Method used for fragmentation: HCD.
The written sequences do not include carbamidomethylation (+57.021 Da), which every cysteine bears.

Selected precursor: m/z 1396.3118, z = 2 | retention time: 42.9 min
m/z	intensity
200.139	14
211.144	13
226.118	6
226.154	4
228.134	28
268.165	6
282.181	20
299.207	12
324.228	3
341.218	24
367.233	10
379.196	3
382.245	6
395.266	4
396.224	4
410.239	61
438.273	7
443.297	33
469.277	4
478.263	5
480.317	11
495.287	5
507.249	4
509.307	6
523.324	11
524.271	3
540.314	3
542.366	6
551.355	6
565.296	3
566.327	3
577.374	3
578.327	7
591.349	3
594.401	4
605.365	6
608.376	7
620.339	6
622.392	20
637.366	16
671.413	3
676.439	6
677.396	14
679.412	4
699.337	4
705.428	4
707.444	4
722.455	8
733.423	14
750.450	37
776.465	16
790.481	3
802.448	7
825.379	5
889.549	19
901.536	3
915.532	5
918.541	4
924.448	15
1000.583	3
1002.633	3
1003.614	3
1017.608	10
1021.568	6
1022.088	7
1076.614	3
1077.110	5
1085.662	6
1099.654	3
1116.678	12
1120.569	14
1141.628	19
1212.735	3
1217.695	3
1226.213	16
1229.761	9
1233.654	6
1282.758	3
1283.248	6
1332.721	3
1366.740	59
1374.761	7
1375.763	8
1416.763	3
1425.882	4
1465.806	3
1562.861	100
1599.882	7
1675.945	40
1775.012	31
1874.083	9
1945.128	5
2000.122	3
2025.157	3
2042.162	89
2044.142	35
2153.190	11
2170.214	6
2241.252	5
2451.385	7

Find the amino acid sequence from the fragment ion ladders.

In neutral form, the 2+ precursor at m/z 1396.3118 has a mass of 2790.609 Da.

From a start of water plus a proton (19.018), the y ions read from the C-terminal end:
y ion 443.297: +424.279 = unidentified residues
y ion 542.366: +99.069 = V
y ion 671.413: +129.047 = E
y ion 802.448: +131.035 = M
y ion 915.532: +113.084 = L/I
y ion 1141.628: +226.096 = maybe E + P; order not shown
y ion 1366.740: +225.112 = maybe P + Q; order not shown
y ion 1465.806: +99.066 = V
y ion 1562.861: +97.055 = P
y ion 1675.945: +113.084 = L/I
y ion 1775.012: +99.067 = V
y ion 1874.083: +99.071 = V
y ion 1945.128: +71.045 = A
y ion 2042.162: +97.034 = P
y ion 2170.214: +128.052 = Q
y ion 2241.252: +71.038 = A
y ion 2451.385: +210.133 = maybe L/I + P; order not shown
End of the y ladder to MH+: 340.23 = unidentified residues

The b-ion series, read from the N-terminus, with a start of 1.007 (one proton):
b2 228.134: +227.127 = maybe A + R, or L/I + N, or Q + V; order not shown
b3 341.218: +113.084 = L/I
b4 438.273: +97.055 = P
b5 551.355: +113.082 = L/I
b6 622.392: +71.037 = A
b7 750.450: +128.058 = Q
b9 918.541: +168.091 = maybe A + P; order not shown
b10 1017.608: +99.067 = V
b11 1116.678: +99.070 = V
b12 1229.761: +113.083 = L/I
b14 1425.882: +196.121 = maybe P + V; order not shown

These singly charged ions give only part of the sequence: [227.127]LPLAQPAVVLPV[225.112][226.096]LMEV[424.279]. Read L as L or I.

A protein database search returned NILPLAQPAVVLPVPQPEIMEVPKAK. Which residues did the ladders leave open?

NI weighs 227.127, for the gap of 227.127.
PQ weighs 225.111, for the gap of 225.112.
PE weighs 226.095, for the gap of 226.096.
PKAK weighs 424.280, for the gap of 424.279.
Calculated mass 2790.608 Da; observed 2790.609 Da.

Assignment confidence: almost certain, 99%
Ion assignments: y4 at 443.297, y5 at 542.366, y6 at 671.413, y7 at 802.448, y8 at 915.532, y10 at 1141.628, y12 at 1366.740, y13 at 1465.806, y14 at 1562.861, y15 at 1675.945, y16 at 1775.012, y17 at 1874.083, y18 at 1945.128, y19 at 2042.162, y20 at 2170.214, y21 at 2241.252, y23 at 2451.385, y23 2+ at 1226.213, y24 2+ at 1282.758, b2 at 228.134, b3 at 341.218, b4 at 438.273, b5 at 551.355, b6 at 622.392, b7 at 750.450, b9 at 918.541, b10 at 1017.608, b11 at 1116.678, b12 at 1229.761, b14 at 1425.882, y19-NH3 at 2025.157, y20-NH3 at 2153.190, y20-H2O 2+ at 1076.614, y20-NH3 2+ at 1077.110, y23-NH3 2+ at 1217.695, b6-NH3 at 605.365, b7-NH3 at 733.423, b10-NH3 at 1000.583, b11-NH3 at 1099.654, b12-NH3 at 1212.735, a2 at 200.139, a6 at 594.401, a7 at 722.455, internal-LP at 211.144, internal-QP at 226.118, internal-PK at 226.154, internal-PAV at 268.165, internal-PLA at 282.181, internal-ILP at 324.228, internal-PAVV at 367.233, internal-LPLA at 395.266, internal-QPAV at 396.224, internal-PLAQ at 410.239, internal-PAVVL at 480.317, internal-PQPEI at 565.296, internal-PAVVLP at 577.374, internal-PLAQPA at 578.327, internal-PEIMEV at 699.337